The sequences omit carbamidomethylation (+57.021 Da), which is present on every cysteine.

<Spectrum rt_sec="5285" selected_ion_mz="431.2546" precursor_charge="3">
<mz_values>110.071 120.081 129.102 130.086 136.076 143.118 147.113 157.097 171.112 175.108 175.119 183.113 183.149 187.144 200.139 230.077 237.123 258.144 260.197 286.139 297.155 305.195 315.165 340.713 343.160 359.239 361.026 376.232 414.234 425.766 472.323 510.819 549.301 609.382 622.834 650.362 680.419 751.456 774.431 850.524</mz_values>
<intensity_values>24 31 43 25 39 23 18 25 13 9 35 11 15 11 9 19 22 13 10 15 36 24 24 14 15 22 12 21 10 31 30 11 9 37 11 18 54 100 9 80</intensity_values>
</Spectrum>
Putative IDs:
1) VGDGLVAAHIIAR (55%)
2) VGDGIVAAHIIAR (45%)
Ions assigned (first sequence): 110.071 is immonium H, 129.102 is a2, 143.118 is internal GL-28, 157.097 is b2, 171.112 is internal GL, 175.119 is y1, 230.077 is internal GDG, 286.139 is internal DGL, 305.195 is y5(2+), 340.713 is y6(2+), 343.160 is internal GDGL, 359.239 is y3, 376.232 is y7(2+), 425.766 is y8(2+), 472.323 is y4, 510.819 is y10(2+), 609.382 is y5, 680.419 is y6, 751.456 is y7, 850.524 is y8

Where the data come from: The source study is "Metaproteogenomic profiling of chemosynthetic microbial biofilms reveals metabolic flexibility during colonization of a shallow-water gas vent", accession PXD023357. Experimental condition: organism: microbial mat metagenome (Epsilon- and Gammaproteobacteria); material: filamentous microbial biofilm; setting: shallow-water marine gas vent, about 3 m depth; extract: total protein, Laemmli buffer and urea, in-gel trypsin digest; method: label-free nanoLC-MS/MS, C18, Q Exactive HF, data-dependent acquisition. Protease: trypsin.